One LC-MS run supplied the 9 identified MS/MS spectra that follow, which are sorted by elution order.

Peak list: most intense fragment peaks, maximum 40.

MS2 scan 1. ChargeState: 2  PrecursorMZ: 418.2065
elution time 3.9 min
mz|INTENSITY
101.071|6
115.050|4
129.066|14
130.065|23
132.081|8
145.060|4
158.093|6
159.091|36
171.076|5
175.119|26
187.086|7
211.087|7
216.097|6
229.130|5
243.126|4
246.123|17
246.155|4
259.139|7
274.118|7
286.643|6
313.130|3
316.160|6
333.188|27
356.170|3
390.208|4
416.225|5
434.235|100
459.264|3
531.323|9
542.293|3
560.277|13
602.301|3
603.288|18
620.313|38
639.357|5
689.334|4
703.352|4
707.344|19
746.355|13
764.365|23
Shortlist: {"AGSWTSAR": "99%"}
Molecular formula: C35H54N12O12 | Share of listed intensity explained: 76% | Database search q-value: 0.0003 | Measured neutral mass: 834.398 Da | Order taken from the database: none
Identified fragments: 101.07 is a2, 129.07 is b2, 145.06 is internal-GS, 158.09 is y1-NH3, 159.09 is W immonium, 175.12 is y1, 216.10 is b3, 229.13 is y2-NH3, 246.12 is internal-SW-CO, 246.16 is y2, 274.12 is internal-SW, 316.16 is y3-NH3, 333.19 is y3, 416.23 is y4-H2O, 434.24 is y4, 602.30 is y5-H2O, 603.29 is y5-NH3, 620.31 is y5, 689.33 is y6-H2O, 707.34 is y6, 746.36 is y7-H2O, 764.37 is y7

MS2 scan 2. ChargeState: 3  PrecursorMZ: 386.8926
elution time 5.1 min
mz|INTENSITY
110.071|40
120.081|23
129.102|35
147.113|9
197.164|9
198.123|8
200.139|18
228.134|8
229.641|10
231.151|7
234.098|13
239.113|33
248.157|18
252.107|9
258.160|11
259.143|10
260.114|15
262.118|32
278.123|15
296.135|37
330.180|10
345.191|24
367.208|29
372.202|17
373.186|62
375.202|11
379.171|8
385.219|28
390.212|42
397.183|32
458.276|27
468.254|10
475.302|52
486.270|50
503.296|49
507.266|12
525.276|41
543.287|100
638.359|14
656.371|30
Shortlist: {"KFNILGTHTK": "99%"}
Molecular formula: C53H87N15O14 | Share of listed intensity explained: 85% | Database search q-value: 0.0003 | Measured neutral mass: 1157.656 Da | Order taken from the database: K1-N3
Identified fragments: 110.07 is H immonium, 120.08 is F immonium, 129.10 is y1-H2O, 147.11 is y1, 200.14 is internal-NI-CO, 228.13 is internal-NI, 239.11 is internal-TH, 248.16 is y2, 258.16 is b2-H2O, 259.14 is b2-NH3, 262.12 is internal-FN, 278.12 is internal-GTH-H2O, 296.14 is internal-GTH, 367.21 is y3-H2O, 372.20 is b3-H2O, 373.19 is b3-NH3, 375.20 is internal-FNI, 385.22 is y3, 390.21 is b3, 397.18 is internal-GTHT, 468.25 is y4-H2O, 475.30 is a4, 486.27 is y4, 503.30 is b4, 525.28 is y5-H2O, 543.29 is y5, 638.36 is y6-H2O, 656.37 is y6

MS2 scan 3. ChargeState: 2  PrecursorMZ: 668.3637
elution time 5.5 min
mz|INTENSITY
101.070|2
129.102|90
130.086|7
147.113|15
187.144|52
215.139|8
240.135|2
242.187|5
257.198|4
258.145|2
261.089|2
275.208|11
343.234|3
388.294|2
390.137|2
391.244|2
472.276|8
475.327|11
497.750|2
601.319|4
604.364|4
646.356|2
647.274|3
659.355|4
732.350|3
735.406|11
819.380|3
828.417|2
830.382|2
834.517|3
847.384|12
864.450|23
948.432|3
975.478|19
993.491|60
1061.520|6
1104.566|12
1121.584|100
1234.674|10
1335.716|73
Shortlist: {"TLKEEMESLKK": "99%"}
Molecular formula: C57H102N14O20S | Share of listed intensity explained: 94% | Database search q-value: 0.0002 | Measured neutral mass: 1334.713 Da | Order taken from the database: none
Identified fragments: 129.10 is y1-H2O, 130.09 is y1-NH3, 147.11 is y1, 187.14 is a2, 215.14 is b2, 240.14 is internal-KE-H2O, 242.19 is internal-LK, 257.20 is y2-H2O, 258.15 is internal-KE, 261.09 is internal-EM, 275.21 is y2, 343.23 is b3, 388.29 is y3, 472.28 is b4, 475.33 is y4, 601.32 is b5, 604.36 is y5, 659.36 is prec-H2O 2+, 735.41 is y6, 864.45 is y7, 948.43 is b8, 975.48 is y8-H2O, 993.49 is y8, 1061.52 is b9, 1104.57 is y9-NH3, 1121.58 is y9, 1234.67 is y10, 1335.72 is prec

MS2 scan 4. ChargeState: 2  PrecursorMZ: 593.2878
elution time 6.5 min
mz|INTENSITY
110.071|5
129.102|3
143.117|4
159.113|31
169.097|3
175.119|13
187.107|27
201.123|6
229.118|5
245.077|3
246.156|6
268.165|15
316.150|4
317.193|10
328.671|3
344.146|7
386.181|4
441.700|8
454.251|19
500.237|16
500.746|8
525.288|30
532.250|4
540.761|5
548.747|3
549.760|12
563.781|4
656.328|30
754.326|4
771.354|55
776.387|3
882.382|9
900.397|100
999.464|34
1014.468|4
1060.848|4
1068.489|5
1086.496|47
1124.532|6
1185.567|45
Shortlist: {"VSVEDMAHAAR": "99%"}
Molecular formula: C48H80N16O17S | Share of listed intensity explained: 90% | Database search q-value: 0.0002 | Measured neutral mass: 1184.561 Da | Order taken from the database: none
Identified fragments: 110.07 is H immonium, 159.11 is a2, 169.10 is b2-H2O, 175.12 is y1, 187.11 is b2, 201.12 is internal-VE-CO, 229.12 is internal-VE, 245.08 is internal-ED, 246.16 is y2, 268.17 is b3-H2O, 316.15 is internal-SVE, 317.19 is y3, 328.67 is y6 2+, 344.15 is internal-VED, 386.18 is y7 2+, 441.70 is y8-H2O 2+, 454.25 is y4, 500.24 is y9 2+, 525.29 is y5, 656.33 is y6, 754.33 is y7-NH3, 771.35 is y7, 882.38 is y8-H2O, 900.40 is y8, 999.46 is y9, 1068.49 is y10-H2O, 1086.50 is y10, 1185.57 is prec

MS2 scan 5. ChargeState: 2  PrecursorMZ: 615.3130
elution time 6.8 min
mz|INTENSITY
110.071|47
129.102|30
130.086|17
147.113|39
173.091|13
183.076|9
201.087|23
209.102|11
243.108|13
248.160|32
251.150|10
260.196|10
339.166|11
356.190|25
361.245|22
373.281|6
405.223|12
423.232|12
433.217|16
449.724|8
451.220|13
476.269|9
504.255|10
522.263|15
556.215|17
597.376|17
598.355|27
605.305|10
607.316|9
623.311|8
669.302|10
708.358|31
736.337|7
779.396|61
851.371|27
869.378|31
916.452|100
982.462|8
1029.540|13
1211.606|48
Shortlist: {"EALHATMDLTK": "99%"}
Molecular formula: C52H88N14O18S | Share of listed intensity explained: 75% | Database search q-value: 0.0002 | Measured neutral mass: 1228.611 Da | Order taken from the database: E1-A2
Identified fragments: 110.07 is H immonium, 129.10 is y1-H2O, 130.09 is y1-NH3, 147.11 is y1, 173.09 is a2, 183.08 is b2-H2O, 201.09 is b2, 209.10 is internal-HA, 248.16 is y2, 251.15 is internal-LH, 361.25 is y3, 423.23 is internal-LHAT, 433.22 is b4-H2O, 449.72 is y8-H2O 2+, 476.27 is y4, 504.26 is b5-H2O, 522.26 is b5, 605.31 is b6-H2O, 607.32 is y5, 623.31 is b6, 708.36 is y6, 736.34 is b7-H2O, 779.40 is y7, 851.37 is b8-H2O, 869.38 is b8, 916.45 is y8, 982.46 is b9, 1029.54 is y9

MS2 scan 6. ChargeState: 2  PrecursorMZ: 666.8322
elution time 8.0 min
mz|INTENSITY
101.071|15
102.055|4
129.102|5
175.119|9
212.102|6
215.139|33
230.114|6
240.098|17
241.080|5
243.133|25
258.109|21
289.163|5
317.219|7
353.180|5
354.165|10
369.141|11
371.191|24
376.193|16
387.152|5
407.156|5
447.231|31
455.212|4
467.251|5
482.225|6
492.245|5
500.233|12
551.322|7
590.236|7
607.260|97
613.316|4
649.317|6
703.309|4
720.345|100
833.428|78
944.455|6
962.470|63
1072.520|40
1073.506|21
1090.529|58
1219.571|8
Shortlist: {"LEQELLC(+57.02)ASNR": "99%"}
Molecular formula: C54H93N17O20S | Share of listed intensity explained: 93% | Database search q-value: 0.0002 | Measured neutral mass: 1331.650 Da | Order taken from the database: none
Identified fragments: 101.07 is Q immonium, 102.06 is E immonium, 175.12 is y1, 215.14 is a2, 230.11 is internal-EQ-CO, 240.10 is internal-EQ-H2O, 243.13 is b2, 258.11 is internal-EQ, 289.16 is y2, 353.18 is b3-H2O, 354.17 is b3-NH3, 369.14 is internal-EQE-H2O, 371.19 is b3, 376.19 is y3, 387.15 is internal-EQE, 447.23 is y4, 482.23 is b4-H2O, 500.23 is b4, 590.24 is y5-NH3, 607.26 is y5, 613.32 is b5, 720.35 is y6, 833.43 is y7, 944.46 is y8-H2O, 962.47 is y8, 1072.52 is y9-H2O, 1073.51 is y9-NH3, 1090.53 is y9, 1219.57 is y10

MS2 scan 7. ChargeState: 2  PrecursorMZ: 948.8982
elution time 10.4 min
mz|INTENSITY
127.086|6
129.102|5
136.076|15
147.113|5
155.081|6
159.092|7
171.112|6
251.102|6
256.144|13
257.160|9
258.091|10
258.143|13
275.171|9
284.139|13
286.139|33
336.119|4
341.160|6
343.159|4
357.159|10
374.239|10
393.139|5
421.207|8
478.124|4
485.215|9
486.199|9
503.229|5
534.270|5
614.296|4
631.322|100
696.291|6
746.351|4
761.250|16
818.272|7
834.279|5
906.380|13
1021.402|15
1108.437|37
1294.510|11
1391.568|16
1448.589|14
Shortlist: {"LGDYGPWSDC(+57.02)DPC(+57.02)VQK": "99%"}
Molecular formula: C81H117N21O28S2 | Share of listed intensity explained: 93% | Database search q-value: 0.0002 | Measured neutral mass: 1895.782 Da | Order taken from the database: L1-G2
Identified fragments: 127.09 is internal-GP-CO, 129.10 is y1-H2O, 136.08 is Y immonium, 147.11 is y1, 155.08 is internal-GP, 159.09 is W immonium, 171.11 is b2, 256.14 is internal-PW-CO, 257.16 is y2-H2O, 258.09 is internal-PC(+57.02), 258.14 is a3, 275.17 is y2, 284.14 is internal-PW, 286.14 is b3, 336.12 is internal-GDY, 341.16 is internal-GPW, 357.16 is internal-PC(+57.02)V, 374.24 is y3, 393.14 is internal-GDYG, 478.12 is internal-SDC(+57.02)D, 485.22 is internal-PC(+57.02)VQ, 486.20 is internal-PWSD, 534.27 is y4, 614.30 is y5-NH3, 631.32 is y5, 696.29 is y11 2+, 746.35 is y6, 761.25 is internal-PWSDC(+57.02)D, 906.38 is y7, 1021.40 is y8, 1108.44 is y9, 1294.51 is y10, 1391.57 is y11, 1448.59 is y12

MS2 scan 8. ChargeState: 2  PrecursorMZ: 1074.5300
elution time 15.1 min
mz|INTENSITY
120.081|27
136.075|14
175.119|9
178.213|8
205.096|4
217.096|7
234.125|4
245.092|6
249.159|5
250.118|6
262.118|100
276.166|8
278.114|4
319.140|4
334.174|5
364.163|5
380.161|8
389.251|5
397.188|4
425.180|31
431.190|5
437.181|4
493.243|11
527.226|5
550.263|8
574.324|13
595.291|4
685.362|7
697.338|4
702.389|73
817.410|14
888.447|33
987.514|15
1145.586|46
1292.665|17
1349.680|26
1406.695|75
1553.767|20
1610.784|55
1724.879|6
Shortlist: {"FNYLGFGGFASVADQGQITR": "99%"}
Molecular formula: C98H142N26O29 | Share of listed intensity explained: 89% | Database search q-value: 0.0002 | Measured neutral mass: 2147.045 Da | Order taken from the database: F1-N2, A10-S11, G16-Q17
Identified fragments: 120.08 is F immonium, 136.08 is Y immonium, 175.12 is y1, 205.10 is internal-GF, 234.13 is a2, 245.09 is b2-NH3, 250.12 is internal-NY-CO, 262.12 is b2, 276.17 is y2, 278.11 is internal-NY, 319.14 is internal-GFGG, 334.17 is internal-YLG, 389.25 is y3, 397.19 is a3, 425.18 is b3, 574.32 is y5, 595.29 is b5, 685.36 is y6-NH3, 702.39 is y6, 817.41 is y7, 888.45 is y8, 987.51 is y9, 1145.59 is y11, 1292.67 is y12, 1349.68 is y13, 1406.70 is y14, 1553.77 is y15, 1610.78 is y16

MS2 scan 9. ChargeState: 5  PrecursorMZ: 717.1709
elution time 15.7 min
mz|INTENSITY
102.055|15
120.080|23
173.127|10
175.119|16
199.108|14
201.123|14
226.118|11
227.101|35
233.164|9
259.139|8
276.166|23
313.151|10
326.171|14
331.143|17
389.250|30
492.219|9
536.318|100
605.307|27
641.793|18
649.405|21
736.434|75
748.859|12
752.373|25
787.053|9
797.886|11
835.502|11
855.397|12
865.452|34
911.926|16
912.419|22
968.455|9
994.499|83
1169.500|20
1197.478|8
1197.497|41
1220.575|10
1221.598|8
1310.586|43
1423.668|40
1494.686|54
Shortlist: {"LGC(+57.02)IFC(+57.02)HGDHLLAVNDLKPQSLEEVSLFLTR": "90%"}
Molecular formula: C159H253N43O47S2 | Share of listed intensity explained: 63% | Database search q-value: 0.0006 | Measured neutral mass: 3580.818 Da | Order taken from the database: L1-C3, I4-H10, V14-D16, K18-E24
Identified fragments: 102.06 is E immonium, 120.08 is F immonium, 173.13 is internal-SL-CO, 175.12 is y1, 201.12 is internal-SL, 226.12 is internal-PQ, 259.14 is y2-NH3, 276.17 is y2, 313.15 is internal-PQS, 331.14 is b3, 389.25 is y3, 536.32 is y4, 649.41 is y5, 736.43 is y6, 835.50 is y7, 911.93 is b16 2+, 968.46 is b17 2+, 1169.50 is a10, 1197.50 is b10, 1310.59 is b11, 1423.67 is b12, 1494.69 is b13

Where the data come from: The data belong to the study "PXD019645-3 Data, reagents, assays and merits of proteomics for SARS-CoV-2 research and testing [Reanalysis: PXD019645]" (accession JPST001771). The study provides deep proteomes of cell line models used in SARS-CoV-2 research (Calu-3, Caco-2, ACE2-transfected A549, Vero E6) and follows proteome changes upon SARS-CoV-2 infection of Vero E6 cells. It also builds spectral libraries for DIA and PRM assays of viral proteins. Experimental condition: material: cells. Cleavage enzyme: trypsin. Recorded on Orbitrap Fusion Lumos.